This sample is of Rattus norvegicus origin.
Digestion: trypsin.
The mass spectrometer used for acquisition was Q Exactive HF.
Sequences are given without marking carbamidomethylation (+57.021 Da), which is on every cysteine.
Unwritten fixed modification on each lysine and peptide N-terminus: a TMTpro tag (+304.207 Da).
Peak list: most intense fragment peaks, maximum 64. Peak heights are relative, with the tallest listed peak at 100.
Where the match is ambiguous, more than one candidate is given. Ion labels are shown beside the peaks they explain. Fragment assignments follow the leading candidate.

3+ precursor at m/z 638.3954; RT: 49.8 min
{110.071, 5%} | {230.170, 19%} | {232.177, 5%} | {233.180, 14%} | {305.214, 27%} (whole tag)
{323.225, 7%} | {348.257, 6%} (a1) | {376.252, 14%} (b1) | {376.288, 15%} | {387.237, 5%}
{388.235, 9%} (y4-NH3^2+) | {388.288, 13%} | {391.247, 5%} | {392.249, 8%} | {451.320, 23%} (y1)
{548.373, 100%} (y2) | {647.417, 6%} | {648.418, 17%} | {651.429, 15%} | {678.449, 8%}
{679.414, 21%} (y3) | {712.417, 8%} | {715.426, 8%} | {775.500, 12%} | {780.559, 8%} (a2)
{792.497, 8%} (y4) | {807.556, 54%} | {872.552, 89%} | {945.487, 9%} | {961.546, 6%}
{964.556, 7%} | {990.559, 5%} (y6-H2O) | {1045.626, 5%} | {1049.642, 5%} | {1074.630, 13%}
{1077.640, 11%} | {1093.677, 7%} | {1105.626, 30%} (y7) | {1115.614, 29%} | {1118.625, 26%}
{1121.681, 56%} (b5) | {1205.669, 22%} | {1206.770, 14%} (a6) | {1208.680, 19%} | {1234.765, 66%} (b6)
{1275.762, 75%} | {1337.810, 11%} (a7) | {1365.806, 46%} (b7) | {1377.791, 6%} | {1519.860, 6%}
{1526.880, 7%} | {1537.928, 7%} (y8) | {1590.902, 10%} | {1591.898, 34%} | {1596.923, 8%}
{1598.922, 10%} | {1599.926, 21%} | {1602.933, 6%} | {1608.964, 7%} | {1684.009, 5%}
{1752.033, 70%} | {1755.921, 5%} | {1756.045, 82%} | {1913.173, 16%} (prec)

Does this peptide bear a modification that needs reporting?
Nope.

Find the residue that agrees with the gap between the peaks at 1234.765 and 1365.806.
gap=131.041; residue=methionine (M); residue mass=131.040

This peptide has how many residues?
9 amino acid residues.

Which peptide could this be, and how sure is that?
AKPSELMPK
Chance of being right: 99%
Other contenders: none close

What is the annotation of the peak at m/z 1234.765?
The ion observed at m/z 1234.765 is b6. It represents the first 6 residues (AKPSEL), charge 1+.

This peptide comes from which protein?
WASH complex subunit 5 (Washc5, A0A8I6AFP0), residues 732 to 740; it is shared, with other genes numbering 1.

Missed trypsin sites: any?
Missed cleavages: none.

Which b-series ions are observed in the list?
b1, b5, b6 and b7.